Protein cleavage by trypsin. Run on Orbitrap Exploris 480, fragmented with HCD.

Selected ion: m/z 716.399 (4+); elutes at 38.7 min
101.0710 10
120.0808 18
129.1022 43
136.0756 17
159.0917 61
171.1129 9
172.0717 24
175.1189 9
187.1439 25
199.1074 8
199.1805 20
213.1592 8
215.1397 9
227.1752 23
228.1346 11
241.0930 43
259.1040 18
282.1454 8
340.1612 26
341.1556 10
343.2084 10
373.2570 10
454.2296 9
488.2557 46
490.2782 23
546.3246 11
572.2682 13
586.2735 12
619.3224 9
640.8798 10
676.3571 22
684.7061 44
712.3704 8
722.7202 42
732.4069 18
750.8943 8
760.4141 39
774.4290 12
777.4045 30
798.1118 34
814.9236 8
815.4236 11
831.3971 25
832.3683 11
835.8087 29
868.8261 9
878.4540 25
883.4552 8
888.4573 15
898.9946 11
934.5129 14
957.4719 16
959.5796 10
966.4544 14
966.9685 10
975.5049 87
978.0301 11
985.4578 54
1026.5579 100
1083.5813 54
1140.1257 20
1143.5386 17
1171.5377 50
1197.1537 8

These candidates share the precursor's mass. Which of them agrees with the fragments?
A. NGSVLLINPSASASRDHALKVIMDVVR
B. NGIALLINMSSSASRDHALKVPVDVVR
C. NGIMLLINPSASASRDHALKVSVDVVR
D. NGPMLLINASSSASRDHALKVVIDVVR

Pick A, NGSVLLINPSASASRDHALKVIMDVVR.

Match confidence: confident
Fragment ions:
175.1189 y1
373.2570 y3
619.3224 y5
732.4069 y6
959.5796 y8
640.8798 y11^2
898.9946 y16^2
934.5129 y17^2
978.0301 y18^2
1026.5579 y19^2
684.7061 y19^3
1083.5813 y20^2
722.7202 y20^3
1140.1257 y21^2
760.4141 y21^3
798.1118 y22^3
835.8087 y23^3
868.8261 y24^3
172.0717 b2
259.1040 b3
241.0930 b3-H2O
340.1612 b4-H2O
454.2296 b5-NH3
199.1805 int(LL-CO)
213.1592 int(VL)
227.1752 int(LL)
228.1346 int(IN)
Probably co-isolated: TLDERTDPGWPTTWFAPR, charge 3, m/z 716.02; its peaks: b2 215.1397, y3 343.2084, y4 490.2782, y5 676.3571, y6 777.4045, y7 878.4540, y8 975.5049, b9 985.4578, b10 1171.5377